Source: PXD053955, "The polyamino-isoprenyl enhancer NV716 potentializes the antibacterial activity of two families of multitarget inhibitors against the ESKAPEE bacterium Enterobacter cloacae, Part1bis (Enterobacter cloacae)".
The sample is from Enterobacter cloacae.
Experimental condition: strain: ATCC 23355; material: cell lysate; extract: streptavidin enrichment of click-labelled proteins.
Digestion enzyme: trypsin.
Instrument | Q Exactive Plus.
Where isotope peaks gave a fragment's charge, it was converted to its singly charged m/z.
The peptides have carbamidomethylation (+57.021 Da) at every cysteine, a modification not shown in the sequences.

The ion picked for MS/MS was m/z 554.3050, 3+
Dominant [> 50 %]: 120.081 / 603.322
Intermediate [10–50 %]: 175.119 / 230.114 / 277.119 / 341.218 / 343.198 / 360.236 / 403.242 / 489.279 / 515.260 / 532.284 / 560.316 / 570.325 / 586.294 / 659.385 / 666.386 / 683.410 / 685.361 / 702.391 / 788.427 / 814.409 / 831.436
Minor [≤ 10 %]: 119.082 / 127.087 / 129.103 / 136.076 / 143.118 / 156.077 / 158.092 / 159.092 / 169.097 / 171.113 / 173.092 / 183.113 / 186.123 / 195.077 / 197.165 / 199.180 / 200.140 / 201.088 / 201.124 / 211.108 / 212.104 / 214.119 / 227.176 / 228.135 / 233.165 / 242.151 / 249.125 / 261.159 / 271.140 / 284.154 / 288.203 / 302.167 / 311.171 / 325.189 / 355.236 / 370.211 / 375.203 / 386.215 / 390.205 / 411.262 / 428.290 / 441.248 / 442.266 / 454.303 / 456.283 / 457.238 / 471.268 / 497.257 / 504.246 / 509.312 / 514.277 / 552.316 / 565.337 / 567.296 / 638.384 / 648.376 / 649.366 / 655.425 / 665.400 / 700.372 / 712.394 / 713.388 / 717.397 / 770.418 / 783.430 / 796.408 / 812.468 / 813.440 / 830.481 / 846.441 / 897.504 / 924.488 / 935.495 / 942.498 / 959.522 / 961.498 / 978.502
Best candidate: TQLINLFEVAEGK[+43.0058]R
Certainty: 90%
Modifications: carbamylation on K13
Precursor error: -0.8 ppm
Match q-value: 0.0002
Order taken from the database: T1-Q2, G12-K13
Fragment annotation:
Imm-F	120.081
int. VA-CO	143.118
y1-NH3	158.092
int. VA	171.113
int. AE-CO	173.092
y1	175.119
int. LI-CO	199.180
int. IN-CO	200.140
int. AE	201.088
b2-H2O	212.104
int. LI	227.176
int. IN	228.135
b2	230.114
int. LF-CO	233.165
int. QL	242.151
int. FE-CO	249.125
int. LF	261.159
int. FE	277.119
y5++	302.167
b3-H2O	325.189
int. LIN	341.218
b3	343.198
int. QLI	355.236
int. NLF	375.203
y3-NH3	386.215
int. LFE	390.205
y3	403.242
a4	428.290
int. LINL	454.303
b4	456.283
int. NLFE	504.246
y4-H2O	514.277
y4-NH3	515.260
y4	532.284
b5-H2O	552.316
b5	570.325
y5-NH3	586.294
y5	603.322
b6-H2O	665.400
b6-NH3	666.386
b6	683.410
y6-NH3	685.361
y6	702.391
b7-H2O	812.468
y7-NH3	814.409
b7	830.481
y7	831.436
b8-NH3	942.498
b8	959.522
y8	978.502